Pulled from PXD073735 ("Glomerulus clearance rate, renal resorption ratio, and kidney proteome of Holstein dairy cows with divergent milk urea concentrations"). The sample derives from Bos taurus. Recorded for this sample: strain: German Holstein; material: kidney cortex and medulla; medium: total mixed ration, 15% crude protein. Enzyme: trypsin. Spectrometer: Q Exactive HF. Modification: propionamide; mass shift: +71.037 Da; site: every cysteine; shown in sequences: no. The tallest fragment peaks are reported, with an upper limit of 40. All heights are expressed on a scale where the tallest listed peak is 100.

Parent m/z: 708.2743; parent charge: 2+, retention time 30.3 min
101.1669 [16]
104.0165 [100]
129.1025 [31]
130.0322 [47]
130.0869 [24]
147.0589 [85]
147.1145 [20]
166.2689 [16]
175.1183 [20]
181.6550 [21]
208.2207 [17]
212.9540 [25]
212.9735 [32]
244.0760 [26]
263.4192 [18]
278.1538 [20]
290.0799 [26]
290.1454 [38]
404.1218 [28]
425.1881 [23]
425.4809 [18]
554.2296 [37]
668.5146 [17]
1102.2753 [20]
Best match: CDNGNCIEM(ox)MK
Chance of being right: 80%
Lower-ranked matches: CDNGNCIEMM(ox)K (15%)
These differ only in where the modification sits.
Protein match: Low-density lipoprotein receptor-related protein 2 (LRP2, F1N6H1) | Position in protein: 3078-3088
Assigned peaks (top candidate): 129.1025 is y1-H2O, 130.0869 is y1-NH3, 147.0589 is a1, 147.1145 is y1, 278.1538 is y2, 290.0799 is b2, 404.1218 is b3, 425.1881 is y3, 554.2296 is y4